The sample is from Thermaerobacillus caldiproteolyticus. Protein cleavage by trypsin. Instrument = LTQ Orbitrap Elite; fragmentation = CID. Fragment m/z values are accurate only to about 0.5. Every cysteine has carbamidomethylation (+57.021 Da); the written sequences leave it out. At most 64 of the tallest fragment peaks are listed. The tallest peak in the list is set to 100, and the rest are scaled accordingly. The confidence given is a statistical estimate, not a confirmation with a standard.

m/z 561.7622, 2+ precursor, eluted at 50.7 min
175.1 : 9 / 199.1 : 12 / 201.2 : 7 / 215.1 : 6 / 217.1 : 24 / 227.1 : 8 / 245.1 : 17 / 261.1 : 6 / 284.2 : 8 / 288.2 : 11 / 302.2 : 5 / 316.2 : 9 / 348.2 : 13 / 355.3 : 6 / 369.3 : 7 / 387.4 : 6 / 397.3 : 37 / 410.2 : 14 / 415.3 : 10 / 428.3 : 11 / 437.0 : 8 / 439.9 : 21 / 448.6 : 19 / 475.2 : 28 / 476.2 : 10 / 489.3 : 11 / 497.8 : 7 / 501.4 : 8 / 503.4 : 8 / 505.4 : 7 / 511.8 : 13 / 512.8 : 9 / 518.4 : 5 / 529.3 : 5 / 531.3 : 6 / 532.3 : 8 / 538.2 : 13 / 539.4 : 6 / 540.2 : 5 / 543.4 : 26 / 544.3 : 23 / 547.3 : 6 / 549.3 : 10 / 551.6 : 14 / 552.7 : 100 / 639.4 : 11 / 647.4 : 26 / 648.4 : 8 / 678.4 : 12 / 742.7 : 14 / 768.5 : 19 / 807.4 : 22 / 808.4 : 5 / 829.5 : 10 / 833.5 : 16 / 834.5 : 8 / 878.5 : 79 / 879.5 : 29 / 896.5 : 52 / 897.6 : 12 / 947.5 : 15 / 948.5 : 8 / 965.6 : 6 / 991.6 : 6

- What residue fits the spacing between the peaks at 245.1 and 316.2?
  Delta = 71.1; match: alanine (A) (residue mass 71.0).

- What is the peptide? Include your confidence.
  MLAEEMEAAK
Estimated probability: 0.99

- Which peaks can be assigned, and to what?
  [(201.2, "y2-17"), (217.1, "a2"), (227.1, "b2-18"), (245.1, "b2"), (288.2, "a3"), (316.2, "b3"), (439.9, "y8^2+"), (531.3, "y5-18"), (532.3, "y5-17"), (549.3, "y5"), (552.7, "p-18^2+"), (678.4, "y6"), (807.4, "y7"), (808.4, "y7 13C"), (878.5, "y8"), (879.5, "y8 13C"), (991.6, "y9")]

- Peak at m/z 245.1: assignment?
  m/z 245.1: b2, the first 2 residues (ML), charge 1+.